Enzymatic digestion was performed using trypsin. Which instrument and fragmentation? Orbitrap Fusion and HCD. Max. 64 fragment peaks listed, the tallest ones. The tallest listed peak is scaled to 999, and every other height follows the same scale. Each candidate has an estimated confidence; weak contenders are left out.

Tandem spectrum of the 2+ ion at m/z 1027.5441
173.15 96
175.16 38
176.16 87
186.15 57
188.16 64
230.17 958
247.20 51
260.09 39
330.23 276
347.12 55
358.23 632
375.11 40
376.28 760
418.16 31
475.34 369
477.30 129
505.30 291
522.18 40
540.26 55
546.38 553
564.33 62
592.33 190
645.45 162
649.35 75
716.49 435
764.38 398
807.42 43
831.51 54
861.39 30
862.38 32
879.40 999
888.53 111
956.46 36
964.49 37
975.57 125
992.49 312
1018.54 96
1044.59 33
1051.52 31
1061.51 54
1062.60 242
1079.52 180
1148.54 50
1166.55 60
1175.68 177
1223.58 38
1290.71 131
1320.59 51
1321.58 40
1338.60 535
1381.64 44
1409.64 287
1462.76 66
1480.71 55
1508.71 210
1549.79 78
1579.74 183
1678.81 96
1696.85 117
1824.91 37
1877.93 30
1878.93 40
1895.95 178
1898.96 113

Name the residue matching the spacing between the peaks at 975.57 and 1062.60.
A gap of 87.03 fits serine (S), residue mass 87.03.

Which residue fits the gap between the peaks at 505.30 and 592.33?
The peaks are 87.03 apart, matching serine (S) with residue mass 87.03.

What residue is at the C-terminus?
K, lysine.

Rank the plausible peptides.
[TMT6plex]-QFSGDDISSGDAVAVK[TMT6plex] - 99%

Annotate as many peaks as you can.
230.17 is intact tag; 260.09 is int SGD; 330.23 is a1; 347.12 is int SSGD; 358.23 is b1; 375.11 is int SGDD; 376.28 is y1; 475.34 is y2; 477.30 is a2; 505.30 is b2; 546.38 is y3; 564.33 is a3; 592.33 is b3; 645.45 is y4; 649.35 is b4; 716.49 is y5; 764.38 is b5; 831.51 is y6; 861.39 is b6-H2O; 862.38 is b6-NH3; 879.40 is b6; 888.53 is y7; 964.49 is a7; 975.57 is y8; 992.49 is b7; 1018.54 is p-H2O²⁺; 1044.59 is y9-H2O; 1051.52 is a8; 1061.51 is b8-H2O; 1062.60 is y9; 1079.52 is b8; 1148.54 is b9-H2O; 1166.55 is b9; 1175.68 is y10; 1223.58 is b10; 1290.71 is y11; 1320.59 is b11-H2O; 1321.58 is b11-NH3; 1338.60 is b11; 1381.64 is a12; 1409.64 is b12; 1462.76 is y13; 1480.71 is a13; 1508.71 is b13; 1549.79 is y14; 1579.74 is b14; 1678.81 is b15; 1696.85 is y15

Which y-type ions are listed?
y1, y2, y3, y4, y5, y6, y7, y8, y9, y10, y11, y13, y14 and y15.